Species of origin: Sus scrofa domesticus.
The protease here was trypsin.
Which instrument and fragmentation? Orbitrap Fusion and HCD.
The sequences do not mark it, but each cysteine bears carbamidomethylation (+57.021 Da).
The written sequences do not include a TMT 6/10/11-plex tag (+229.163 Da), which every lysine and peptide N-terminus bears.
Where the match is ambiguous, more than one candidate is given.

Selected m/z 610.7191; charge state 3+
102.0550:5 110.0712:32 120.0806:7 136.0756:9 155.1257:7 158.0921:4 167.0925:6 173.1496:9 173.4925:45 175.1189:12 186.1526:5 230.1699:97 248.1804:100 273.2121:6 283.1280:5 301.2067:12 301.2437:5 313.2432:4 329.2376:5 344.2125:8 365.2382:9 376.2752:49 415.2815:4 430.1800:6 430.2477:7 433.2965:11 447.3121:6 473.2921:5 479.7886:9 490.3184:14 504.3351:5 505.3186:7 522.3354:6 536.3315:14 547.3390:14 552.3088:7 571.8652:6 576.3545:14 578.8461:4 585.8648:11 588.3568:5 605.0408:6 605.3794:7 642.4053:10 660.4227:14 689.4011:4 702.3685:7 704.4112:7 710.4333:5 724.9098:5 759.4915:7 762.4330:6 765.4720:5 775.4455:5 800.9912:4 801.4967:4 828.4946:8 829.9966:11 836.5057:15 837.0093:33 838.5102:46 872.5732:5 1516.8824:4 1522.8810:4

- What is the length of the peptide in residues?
  Its length is 11 residues.

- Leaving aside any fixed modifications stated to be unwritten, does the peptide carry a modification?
  None.

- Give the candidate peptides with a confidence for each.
  AENGKLVINGK, near certain, 99%

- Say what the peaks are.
  102.0550 is imm E, 230.1699 is cleaved tag, 273.2121 is a1, 301.2067 is b1, 376.2752 is y1, 430.2477 is b2, 433.2965 is y2, 479.7886 is b5^2, 536.3315 is b6^2, 547.3390 is y3, 585.8648 is b7^2, 605.0408 is prec-NH3^3, 605.3794 is prec-NH3^3 iso1, 642.4053 is b8^2, 660.4227 is y4, 759.4915 is y5, 765.4720 is y10^2, 872.5732 is y6